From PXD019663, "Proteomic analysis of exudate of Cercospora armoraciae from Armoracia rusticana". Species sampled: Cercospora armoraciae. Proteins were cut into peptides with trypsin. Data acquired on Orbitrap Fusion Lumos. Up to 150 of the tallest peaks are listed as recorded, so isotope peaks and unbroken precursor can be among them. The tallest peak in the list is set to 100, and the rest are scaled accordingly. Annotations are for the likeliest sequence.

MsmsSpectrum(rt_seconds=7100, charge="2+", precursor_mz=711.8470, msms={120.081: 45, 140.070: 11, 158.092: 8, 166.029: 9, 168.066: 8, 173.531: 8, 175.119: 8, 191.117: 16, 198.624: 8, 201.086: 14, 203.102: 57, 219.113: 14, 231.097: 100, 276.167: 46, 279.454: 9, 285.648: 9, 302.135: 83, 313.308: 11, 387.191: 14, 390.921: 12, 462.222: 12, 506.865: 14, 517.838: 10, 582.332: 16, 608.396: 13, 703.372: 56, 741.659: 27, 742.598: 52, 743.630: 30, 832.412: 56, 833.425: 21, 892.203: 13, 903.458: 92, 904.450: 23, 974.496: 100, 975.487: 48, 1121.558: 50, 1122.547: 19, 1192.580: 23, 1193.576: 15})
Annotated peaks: 175.119 y1, 276.167 y2, 703.372 y6, 832.412 y7, 903.458 y8, 974.496 y9, 1121.558 y10, 231.097 b2, 302.135 b3, 158.092 y1-NH3, 203.102 a2, 191.117 internal AF-CO, 201.086 internal EA, 219.113 internal AF, 120.081 F immonium
Candidate: TEAFAAEVQAETR
Confidence in the match: very high, 99%
Other contenders: -
Chemical formula: C60H95N17O23
Theoretical neutral mass: 1421.6787 Da
Precursor error: +0.5 ppm
Intensity explained: 63%
Cleavages seen: 8 of 12
Measured neutral mass: 1421.679 Da
Order not fixed by the main ion series: T1-E2, V8-E11